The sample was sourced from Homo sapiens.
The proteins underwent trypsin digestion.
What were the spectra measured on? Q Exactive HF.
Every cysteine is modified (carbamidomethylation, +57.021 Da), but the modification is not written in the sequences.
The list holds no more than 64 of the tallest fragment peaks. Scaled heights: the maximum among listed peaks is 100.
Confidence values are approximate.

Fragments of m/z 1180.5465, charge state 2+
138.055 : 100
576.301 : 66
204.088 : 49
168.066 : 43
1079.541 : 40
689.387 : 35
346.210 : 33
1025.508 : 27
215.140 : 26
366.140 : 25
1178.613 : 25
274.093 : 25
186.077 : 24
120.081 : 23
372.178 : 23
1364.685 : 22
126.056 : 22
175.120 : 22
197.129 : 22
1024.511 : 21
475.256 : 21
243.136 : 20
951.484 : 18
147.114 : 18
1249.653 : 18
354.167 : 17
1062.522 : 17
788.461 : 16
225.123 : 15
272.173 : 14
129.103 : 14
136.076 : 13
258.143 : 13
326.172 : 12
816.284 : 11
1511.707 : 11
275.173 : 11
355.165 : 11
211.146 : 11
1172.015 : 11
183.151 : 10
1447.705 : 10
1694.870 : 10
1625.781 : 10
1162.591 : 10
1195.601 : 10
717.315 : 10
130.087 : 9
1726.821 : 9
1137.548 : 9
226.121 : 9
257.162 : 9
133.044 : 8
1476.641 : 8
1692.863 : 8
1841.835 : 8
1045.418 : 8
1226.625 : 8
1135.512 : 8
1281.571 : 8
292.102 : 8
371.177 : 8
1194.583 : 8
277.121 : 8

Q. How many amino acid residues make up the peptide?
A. The peptide is 20 residues long.

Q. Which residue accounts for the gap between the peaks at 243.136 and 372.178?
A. The residue mass of glutamate (E) is 129.043, which matches the gap of 129.042.

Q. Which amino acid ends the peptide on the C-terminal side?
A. K = lysine.

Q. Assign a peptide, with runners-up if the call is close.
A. ELEFDTNM(+15.99)DAVQM(+31.99)VITEAQK
Confidence: 0.90

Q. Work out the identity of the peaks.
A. y1 147.114; y2 275.173; y3 346.210; y4 475.256; y5 576.301; y6 689.387; y7 788.461; y8 951.484; y9 1079.541; y10 1178.613; y11 1249.653; y12 1364.685; y13 1511.707; y14 1625.781; y15 1726.821; y16 1841.835; b2 243.136; b3 372.178; y1-H2O 129.103; y1-NH3 130.087; y2-H2O 257.162; y2-NH3 258.143; y9-NH3 1062.522; b2-H2O 225.123; b3-H2O 354.167; b6-H2O 717.315; a2 215.140; precursor-NH3²⁺ 1172.015; internal-EF 277.121; immonium F 120.081

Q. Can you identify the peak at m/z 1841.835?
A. m/z 1841.835 corresponds to y16, i.e. the last 16 residues (DTNMDAVQMVITEAQK), charge 1+.